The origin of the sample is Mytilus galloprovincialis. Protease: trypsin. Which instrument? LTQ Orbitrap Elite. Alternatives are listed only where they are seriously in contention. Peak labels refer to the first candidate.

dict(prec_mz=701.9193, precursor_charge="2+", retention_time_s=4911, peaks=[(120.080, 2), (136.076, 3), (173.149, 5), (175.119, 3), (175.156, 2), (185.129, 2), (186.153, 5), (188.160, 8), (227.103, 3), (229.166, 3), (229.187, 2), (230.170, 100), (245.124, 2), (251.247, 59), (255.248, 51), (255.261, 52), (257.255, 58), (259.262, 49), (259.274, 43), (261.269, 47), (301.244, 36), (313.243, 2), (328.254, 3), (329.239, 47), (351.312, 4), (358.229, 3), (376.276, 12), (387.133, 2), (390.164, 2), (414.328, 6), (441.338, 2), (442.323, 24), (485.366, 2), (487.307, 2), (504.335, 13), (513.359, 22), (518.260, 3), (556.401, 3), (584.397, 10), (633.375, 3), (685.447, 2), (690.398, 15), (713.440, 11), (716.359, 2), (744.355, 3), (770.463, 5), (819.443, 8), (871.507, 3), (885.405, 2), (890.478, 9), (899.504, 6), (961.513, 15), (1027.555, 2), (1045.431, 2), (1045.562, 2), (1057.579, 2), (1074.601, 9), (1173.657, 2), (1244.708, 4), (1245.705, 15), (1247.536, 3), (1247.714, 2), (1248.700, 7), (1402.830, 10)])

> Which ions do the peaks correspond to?
376.276  y1
504.335  y2
633.375  y3
690.398  y4
819.443  y5
890.478  y6
961.513  y7
1074.601  y8
329.239  b1
442.323  b2
513.359  b3
584.397  b4
713.440  b5
770.463  b6
899.504  b7
1027.555  b8
487.307  y2-NH3
1057.579  y8-NH3
301.244  a1
414.328  a2
485.366  a3
556.401  a4
685.447  a5
871.507  a7
1402.830  parent
230.170  intact tag

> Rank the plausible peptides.
[TMT6plex]-VIAAEGEQK[TMT6plex] (98%)

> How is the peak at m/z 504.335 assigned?
mz=504.335; ion=y2; description=the last 2 residues (QK), charge 1+

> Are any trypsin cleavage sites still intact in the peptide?
No site was missed.

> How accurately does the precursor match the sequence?
Error +0.5 ppm vs. calculated m/z 701.9189.

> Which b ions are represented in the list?
b1, b2, b3, b4, b5, b6, b7 and b8.